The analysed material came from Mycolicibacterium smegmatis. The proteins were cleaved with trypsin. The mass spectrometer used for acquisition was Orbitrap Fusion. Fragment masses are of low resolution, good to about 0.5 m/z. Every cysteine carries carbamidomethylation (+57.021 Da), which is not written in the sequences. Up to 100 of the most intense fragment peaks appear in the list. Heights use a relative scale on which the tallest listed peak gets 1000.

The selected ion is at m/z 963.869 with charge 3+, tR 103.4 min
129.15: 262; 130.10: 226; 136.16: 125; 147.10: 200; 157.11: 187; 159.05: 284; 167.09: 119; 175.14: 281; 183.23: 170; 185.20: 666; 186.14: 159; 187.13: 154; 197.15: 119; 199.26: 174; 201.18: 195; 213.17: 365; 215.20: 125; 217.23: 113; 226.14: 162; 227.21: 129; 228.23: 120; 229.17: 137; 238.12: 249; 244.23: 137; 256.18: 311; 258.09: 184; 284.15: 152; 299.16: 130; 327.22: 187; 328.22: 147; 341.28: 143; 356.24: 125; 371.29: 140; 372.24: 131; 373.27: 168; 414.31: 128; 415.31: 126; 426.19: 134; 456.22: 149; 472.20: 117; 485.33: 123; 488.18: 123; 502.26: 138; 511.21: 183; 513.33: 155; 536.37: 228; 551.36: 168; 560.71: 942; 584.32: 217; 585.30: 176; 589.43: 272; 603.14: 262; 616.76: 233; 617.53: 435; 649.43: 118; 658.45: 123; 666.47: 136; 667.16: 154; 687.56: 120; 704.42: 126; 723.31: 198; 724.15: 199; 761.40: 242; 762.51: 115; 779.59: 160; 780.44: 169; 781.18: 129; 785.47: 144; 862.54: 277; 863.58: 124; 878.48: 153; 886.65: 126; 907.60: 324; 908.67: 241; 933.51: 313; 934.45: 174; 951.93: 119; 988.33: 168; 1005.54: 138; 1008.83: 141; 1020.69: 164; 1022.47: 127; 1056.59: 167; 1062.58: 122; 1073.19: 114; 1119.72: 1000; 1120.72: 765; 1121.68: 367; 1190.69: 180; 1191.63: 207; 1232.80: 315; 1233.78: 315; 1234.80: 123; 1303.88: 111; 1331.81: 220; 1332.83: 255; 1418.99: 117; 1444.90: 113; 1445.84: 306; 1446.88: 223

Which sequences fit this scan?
{"VLGSARPPILDLVLPSAAGEATGDSELLK": "98%"}

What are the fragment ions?
y1-H2O 129.15, y1 147.10, a2 185.20, b2 213.17, b7++ 341.28, y3 373.27, y4-NH3 485.33, y4 502.26, b11++ or y11++ 560.71, b6 584.32, y5 589.43, y6 704.42, b14++ or y15++ 723.31, y7 761.40, y7 13C 762.51, y8 862.54, y8 13C 863.58, y9 933.51, y9 13C 934.45, y21++ 1056.59, y10 1062.58, b11 1119.72, b11 13C 1120.72, y12 1190.69, b12 1232.80, a13 1303.88, b13 1331.81, b14 1444.90, y15 1445.84, y15 13C 1446.88

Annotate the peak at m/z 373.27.
m/z 373.27 is assigned as y3, that is, the last 3 residues (LLK), charge 1+.

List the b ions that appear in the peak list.
b2, b6, b7, b11, b12, b13 and b14.

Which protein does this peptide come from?
Polyketide synthase (pks, Q3L885), residues 3528 to 3556.